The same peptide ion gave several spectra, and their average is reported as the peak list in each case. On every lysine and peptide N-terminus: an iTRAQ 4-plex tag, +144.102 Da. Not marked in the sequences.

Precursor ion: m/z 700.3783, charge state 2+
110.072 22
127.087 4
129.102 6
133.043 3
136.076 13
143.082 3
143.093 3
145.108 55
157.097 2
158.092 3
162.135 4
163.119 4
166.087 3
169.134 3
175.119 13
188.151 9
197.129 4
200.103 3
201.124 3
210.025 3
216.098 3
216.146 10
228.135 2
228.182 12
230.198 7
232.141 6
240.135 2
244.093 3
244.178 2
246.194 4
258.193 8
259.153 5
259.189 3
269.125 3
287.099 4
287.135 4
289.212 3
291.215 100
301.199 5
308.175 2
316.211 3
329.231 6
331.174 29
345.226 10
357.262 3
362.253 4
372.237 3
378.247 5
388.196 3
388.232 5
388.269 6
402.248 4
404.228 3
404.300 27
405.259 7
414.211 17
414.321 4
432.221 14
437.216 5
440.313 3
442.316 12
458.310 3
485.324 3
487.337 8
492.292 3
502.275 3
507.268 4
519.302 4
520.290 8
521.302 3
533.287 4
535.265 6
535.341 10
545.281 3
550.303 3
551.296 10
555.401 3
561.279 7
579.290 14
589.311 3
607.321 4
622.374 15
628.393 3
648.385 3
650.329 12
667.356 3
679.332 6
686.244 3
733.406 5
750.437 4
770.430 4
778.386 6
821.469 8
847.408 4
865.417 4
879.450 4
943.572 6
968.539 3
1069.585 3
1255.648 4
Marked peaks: 291.215 y(1) +K, 404.300 y(2) +I, 535.341 y(3) +M, 622.374 y(4) +S, 750.437 y(5) +Q, 821.469 y(6) +A, 968.539 y(7) +F, 1069.585 y(8) +T, 216.146 b(1) +A, 331.174 b(2) +D, 432.221 b(3) +T, 579.290 b(4) +F, 650.329 b(5) +A, 778.386 b(6) +Q, 865.417 b(7) +S, 733.406 y(5)-NH3, 414.211 b(3)-H2O, 561.279 b(4)-H2O, 847.408 b(7)-H2O, 188.151 a(1), 404.228 a(3), 551.296 a(4), 200.103 internal-AQ, 216.098 internal-QS, 269.125 internal-AQS-H2O, 287.135 internal-AQS, 145.108 cleaved tag
Peptide matches:
1) ADTFAQSMIK | 99%
Modifications: only the fixed ones | Share of listed intensity explained: 53% | Stretches of unproven order: none

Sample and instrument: Material from Plasmodium falciparum was analysed. Precursor fragmentation: HCD.